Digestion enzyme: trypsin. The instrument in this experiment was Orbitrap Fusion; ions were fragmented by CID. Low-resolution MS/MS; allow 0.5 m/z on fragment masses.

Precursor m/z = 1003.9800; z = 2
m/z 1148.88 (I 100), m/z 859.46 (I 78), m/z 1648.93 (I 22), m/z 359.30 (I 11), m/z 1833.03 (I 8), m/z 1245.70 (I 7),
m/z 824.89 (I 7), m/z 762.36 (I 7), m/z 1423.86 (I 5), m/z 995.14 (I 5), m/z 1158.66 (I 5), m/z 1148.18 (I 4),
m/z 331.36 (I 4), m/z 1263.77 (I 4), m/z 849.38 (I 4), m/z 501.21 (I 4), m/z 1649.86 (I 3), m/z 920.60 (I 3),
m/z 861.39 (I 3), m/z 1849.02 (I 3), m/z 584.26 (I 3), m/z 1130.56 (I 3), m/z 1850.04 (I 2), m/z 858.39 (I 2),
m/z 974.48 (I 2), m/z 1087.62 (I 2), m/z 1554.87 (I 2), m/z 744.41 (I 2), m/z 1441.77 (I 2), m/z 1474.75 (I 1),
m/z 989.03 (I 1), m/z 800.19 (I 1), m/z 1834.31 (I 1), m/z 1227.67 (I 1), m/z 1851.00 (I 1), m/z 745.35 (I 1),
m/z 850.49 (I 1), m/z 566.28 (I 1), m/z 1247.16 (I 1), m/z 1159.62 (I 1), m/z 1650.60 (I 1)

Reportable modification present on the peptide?
Yes. The peptide carries the following: a TMT 6/10/11-plex tag on the N-terminus and carbamidomethylation on C4.

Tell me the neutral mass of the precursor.
2005.945 Da, i.e. (m/z − 1.00728) × 2.

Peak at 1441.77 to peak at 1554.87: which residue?
gap=113.10; residue=leucine or isoleucine (L/I); residue mass=113.08

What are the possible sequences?
[TMT6plex]-EPQC[Carbamidomethyl]DPMASPVLYDR
Confidence: 99%
Other possibilities: -

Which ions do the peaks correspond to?
y6 (762.36) | y7 (849.38) | y8 (920.60) | y10 (1148.88) | y11 (1263.77) | y14 (1648.93) | y14^2 (824.89) | b1 (359.30) | b3 (584.26) | b5 (859.46) | b7 (1087.62) | b8 (1158.66) | b11 (1441.77) | b12 (1554.87) | b14 (1833.03) | b9-H2O (1227.67) | a1 (331.36) | parent-H2O^2 (995.14) | y7 iso1 (850.49) | b8 iso1 (1159.62) | y14 iso1 (1649.86)

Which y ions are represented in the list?
y6, y7, y8, y10, y11 and y14.

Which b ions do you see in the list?
b1, b3, b5, b7, b8, b11, b12 and b14.